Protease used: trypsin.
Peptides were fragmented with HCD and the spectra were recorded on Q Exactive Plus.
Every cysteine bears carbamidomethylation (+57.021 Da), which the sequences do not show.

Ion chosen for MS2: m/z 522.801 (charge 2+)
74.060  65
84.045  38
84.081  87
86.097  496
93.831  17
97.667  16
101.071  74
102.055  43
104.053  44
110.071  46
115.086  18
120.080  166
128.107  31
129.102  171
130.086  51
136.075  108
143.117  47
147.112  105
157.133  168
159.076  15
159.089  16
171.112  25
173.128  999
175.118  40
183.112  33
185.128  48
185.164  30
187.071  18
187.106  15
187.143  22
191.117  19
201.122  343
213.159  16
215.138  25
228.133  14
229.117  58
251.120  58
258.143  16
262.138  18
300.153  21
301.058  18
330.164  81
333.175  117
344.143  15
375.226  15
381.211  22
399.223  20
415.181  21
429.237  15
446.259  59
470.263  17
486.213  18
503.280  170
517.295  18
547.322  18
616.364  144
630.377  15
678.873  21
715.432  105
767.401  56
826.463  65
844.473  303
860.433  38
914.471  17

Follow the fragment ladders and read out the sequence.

In neutral form, the 2+ precursor at m/z 522.801 has a mass of 1043.587 Da.

y series (read from the C-terminus; start 19.018, water plus a proton):
y1 147.112: +128.094 = K
y ion 333.175: +186.063 = maybe W, or A + D, or E + G; order not shown
y ion 446.259: +113.084 = L/I
y ion 503.280: +57.021 = G
y ion 616.364: +113.084 = L/I
y ion 715.432: +99.068 = V
y ion 844.473: +129.041 = E
Intact peptide (MH+) less the final y ion: 200.12 = maybe L/I + S, or T + V; order not shown

Series: b; read from: N-terminus; start: a proton (1.007):
b2 201.122: +200.115 = maybe L/I + S, or T + V; order not shown
b3 330.164: +129.042 = E
b4 429.237: +99.073 = V

The steps fix [gap 200.115]EVLGL[gap 186.063]K, where a mass stands for residues that they leave open. L stands for leucine or isoleucine, which have the same mass.

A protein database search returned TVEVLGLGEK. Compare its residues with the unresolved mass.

200.115 Da is TV, whose residues add up to 200.116.
186.063 Da is GE, whose residues add up to 186.064.
Peptide mass: 1043.586 Da (calculated).

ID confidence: 0.99
Assignments:
74.060	a1
84.045	E-H2O immonium
84.081	K-NH3 immonium
86.097	L/I immonium
102.055	E immonium
129.102	y1-H2O
130.086	y1-NH3
143.117	internal LG-CO
147.112	y1
159.076	internal GE-CO
171.112	internal LG
173.128	a2
183.112	b2-H2O
185.164	internal VL-CO
187.071	internal GE
201.122	b2
213.159	internal VL
228.133	internal GLG
229.117	internal VE
258.143	y2-H2O
300.153	internal LGE
330.164	b3
333.175	y3
399.223	internal EVLG
429.237	b4
446.259	y4
503.280	y5
616.364	y6
715.432	y7
826.463	y8-H2O
844.473	y8